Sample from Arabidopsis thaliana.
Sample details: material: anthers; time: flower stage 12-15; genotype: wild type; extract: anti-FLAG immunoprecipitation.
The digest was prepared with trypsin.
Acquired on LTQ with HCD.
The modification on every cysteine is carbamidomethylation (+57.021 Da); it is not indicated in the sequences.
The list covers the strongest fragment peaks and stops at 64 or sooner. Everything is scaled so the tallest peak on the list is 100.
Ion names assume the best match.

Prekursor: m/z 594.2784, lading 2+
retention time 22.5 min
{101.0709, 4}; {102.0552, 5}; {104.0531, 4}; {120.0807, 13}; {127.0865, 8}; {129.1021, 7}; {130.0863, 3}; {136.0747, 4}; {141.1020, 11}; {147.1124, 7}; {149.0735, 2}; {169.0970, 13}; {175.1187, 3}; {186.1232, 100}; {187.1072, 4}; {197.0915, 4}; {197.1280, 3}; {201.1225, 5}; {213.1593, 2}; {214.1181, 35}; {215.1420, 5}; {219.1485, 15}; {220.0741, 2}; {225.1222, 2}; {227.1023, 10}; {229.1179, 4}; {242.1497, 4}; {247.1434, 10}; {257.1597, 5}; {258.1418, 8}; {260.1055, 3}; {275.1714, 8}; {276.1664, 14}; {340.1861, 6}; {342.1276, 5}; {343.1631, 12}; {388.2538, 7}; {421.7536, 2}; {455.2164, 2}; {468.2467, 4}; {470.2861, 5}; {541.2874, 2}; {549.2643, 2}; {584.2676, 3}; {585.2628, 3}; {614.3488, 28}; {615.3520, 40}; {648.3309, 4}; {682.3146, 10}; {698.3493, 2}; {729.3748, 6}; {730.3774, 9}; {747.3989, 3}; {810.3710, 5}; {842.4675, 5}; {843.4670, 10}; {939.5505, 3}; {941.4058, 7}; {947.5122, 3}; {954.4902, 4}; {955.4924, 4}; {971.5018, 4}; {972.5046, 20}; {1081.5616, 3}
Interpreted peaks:
y1 +R: 175.12
y2 +T: 276.17
y6: 682.31
y7 +Q: 810.37
y8 +M: 941.41
b2 +FV: 247.14
a2: 219.15
immonium Q: 101.07
immonium M: 104.05
immonium F: 120.08
immonium Y: 136.07
Suggested sequence: FVMQGAYDTR
Confidence: 0.99
Modifications: none | Formula: C52H78N14O16S | Precursor mass error: -1.6 ppm | Intensity explained: 16% | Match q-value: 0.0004 | Measured neutral mass: 1186.542 Da